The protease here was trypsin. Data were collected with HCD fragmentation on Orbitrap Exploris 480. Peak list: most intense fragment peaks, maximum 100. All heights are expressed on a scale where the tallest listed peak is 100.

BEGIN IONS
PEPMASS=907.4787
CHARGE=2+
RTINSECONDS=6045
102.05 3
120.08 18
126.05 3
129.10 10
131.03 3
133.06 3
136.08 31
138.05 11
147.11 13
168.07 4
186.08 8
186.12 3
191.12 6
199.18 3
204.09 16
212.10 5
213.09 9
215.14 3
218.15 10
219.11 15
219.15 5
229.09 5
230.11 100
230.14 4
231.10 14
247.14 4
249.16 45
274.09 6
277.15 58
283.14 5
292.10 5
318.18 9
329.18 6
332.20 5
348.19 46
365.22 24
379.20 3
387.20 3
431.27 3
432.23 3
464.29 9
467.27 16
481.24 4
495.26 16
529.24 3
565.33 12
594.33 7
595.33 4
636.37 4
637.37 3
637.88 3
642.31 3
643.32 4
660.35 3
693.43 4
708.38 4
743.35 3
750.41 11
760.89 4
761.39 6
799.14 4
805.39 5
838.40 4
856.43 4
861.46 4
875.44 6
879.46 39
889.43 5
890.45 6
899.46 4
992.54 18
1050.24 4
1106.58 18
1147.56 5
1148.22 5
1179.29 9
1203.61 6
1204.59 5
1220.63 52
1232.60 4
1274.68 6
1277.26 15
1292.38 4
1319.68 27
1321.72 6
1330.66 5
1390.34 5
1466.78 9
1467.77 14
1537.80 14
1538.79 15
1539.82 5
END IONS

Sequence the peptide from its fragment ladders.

The precursor is at m/z 907.4787, its charge is 2+, and its neutral mass is 1812.943 Da.

Take water plus a proton (19.018) as the start and read the y series from the C-terminus:
y1 147.11: +128.09 = K
y2 218.15: +71.04 = A
y3 365.22: +147.07 = F
y4 464.29: +99.07 = V
y5 565.33: +101.04 = T
y6 636.37: +71.04 = A
y7 750.41: +114.04 = N
y8 879.46: +129.05 = E
y9 992.54: +113.08 = L/I
y10 1106.58: +114.04 = N
y11 1220.63: +114.05 = N
y12 1319.68: +99.05 = V
y14 1537.80: +218.12 = perhaps A + F (order unknown)
From the last y ion up to MH+: 276.15 = perhaps L/I + Y (order unknown)

The b ladder begins at 1.007 (a proton) and is read from the N-terminus:
b2 277.15: +276.14 = perhaps L/I + Y (order unknown)
b3 348.19: +71.04 = A
b4 495.26: +147.07 = F
b5 594.33: +99.07 = V
b6 708.38: +114.05 = N

From these steps alone: {276.14}AFVNNLENATVFAK. L is written for L/I.

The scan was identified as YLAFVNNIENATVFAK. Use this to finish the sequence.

YL accounts for the 276.14 gap (calc. 276.147).
Whole peptide: calculated 1812.941 Da, measured 1812.943.

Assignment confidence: very strong, 99%
Peak identities: [(102.05, "immonium E"), (120.08, "immonium F"), (129.10, "y1-H2O"), (136.08, "immonium Y"), (147.11, "y1"), (191.12, "int AF-CO"), (218.15, "y2"), (219.11, "int AF"), (219.15, "int FV-CO"), (229.09, "int NN"), (247.14, "int FV"), (249.16, "a2"), (277.15, "b2"), (318.18, "int AFV"), (332.20, "int LAF"), (348.19, "b3"), (365.22, "y3"), (431.27, "int LAFV"), (432.23, "int AFVN"), (464.29, "y4"), (467.27, "a4"), (495.26, "b4"), (565.33, "y5"), (594.33, "b5"), (636.37, "y6"), (660.35, "y12++"), (708.38, "b6"), (750.41, "y7"), (760.89, "y14-NH3++"), (761.39, "y14-NH3++ 13C"), (805.39, "b7-NH3"), (861.46, "y8-H2O"), (879.46, "y8"), (992.54, "y9"), (1106.58, "y10"), (1203.61, "y11-NH3"), (1220.63, "y11"), (1232.60, "b11-NH3"), (1319.68, "y12"), (1466.78, "y13"), (1467.77, "y13 13C"), (1537.80, "y14")]